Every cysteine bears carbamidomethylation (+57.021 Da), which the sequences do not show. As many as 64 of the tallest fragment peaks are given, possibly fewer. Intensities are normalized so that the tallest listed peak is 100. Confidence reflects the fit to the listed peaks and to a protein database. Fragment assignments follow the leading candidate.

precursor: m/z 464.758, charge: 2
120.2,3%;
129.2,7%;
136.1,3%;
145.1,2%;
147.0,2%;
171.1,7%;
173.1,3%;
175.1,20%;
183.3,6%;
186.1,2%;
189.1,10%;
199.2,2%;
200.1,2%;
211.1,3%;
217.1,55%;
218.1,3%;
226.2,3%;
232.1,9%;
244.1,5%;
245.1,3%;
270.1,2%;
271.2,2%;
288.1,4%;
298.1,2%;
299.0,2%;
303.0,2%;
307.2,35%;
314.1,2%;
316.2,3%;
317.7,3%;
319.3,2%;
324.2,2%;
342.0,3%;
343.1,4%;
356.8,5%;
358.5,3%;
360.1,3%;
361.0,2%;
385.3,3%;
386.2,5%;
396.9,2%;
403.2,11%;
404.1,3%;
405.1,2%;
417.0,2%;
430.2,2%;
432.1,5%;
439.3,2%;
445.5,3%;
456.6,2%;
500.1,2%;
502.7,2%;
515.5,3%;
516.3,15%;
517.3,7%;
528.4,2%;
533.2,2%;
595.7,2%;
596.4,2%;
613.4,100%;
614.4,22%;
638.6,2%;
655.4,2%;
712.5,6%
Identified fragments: 175.1 is y1; 189.1 is a2; 199.2 is b2-H2O; 217.1 is b2; 288.1 is a3; 307.2 is y5++; 316.2 is b3; 386.2 is y3-NH3; 403.2 is y3; 404.1 is y3 isotope; 516.3 is y4; 596.4 is y5-NH3; 613.4 is y5; 614.4 is y5 isotope; 712.5 is y6
Putative peptide: TDVPLLDR (prob. 0.98)
Chemical formula: C40H69N11O14
Calculated monoisotopic mass: 927.5025 Da
Explained intensity: 66%
Backbone bonds with an ion: 5 of 7
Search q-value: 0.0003

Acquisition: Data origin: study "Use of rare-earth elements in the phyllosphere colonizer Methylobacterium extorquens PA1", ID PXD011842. The material is from Methylorubrum extorquens PA1. Recorded for this sample: strain: PA1; material: bacterial cells. The sample was digested using trypsin. MS instrument: Orbitrap Fusion | fragmentation: HCD. Low-resolution MS/MS; allow 0.5 m/z on fragment masses.